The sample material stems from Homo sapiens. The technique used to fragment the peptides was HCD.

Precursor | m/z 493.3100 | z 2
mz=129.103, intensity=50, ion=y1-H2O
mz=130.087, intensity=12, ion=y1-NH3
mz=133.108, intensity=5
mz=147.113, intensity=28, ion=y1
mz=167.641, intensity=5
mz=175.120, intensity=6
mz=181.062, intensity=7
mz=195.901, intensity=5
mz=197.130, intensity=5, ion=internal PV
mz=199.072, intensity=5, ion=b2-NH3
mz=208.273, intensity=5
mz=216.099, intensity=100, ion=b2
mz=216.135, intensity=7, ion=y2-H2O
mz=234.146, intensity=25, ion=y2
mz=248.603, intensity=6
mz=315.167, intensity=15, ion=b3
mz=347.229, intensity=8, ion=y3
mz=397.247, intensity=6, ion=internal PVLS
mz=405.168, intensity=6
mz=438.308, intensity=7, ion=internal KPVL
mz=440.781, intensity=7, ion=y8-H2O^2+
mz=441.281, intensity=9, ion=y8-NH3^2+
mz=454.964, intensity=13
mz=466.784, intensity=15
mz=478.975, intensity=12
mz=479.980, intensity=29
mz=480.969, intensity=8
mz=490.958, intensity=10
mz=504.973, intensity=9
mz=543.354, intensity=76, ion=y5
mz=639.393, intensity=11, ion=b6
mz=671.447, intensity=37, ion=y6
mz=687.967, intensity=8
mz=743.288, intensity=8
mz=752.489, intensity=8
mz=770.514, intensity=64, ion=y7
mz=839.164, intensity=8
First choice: SQVKPVLSK 99%
Formula: C44H80N12O13 | Precursor error: +8.8 ppm | Explained intensity: 73% | Protein's organism: Homo sapiens | Measured neutral mass: 984.605 Da | Residues the ladder does not order: S1-Q2, P5-V6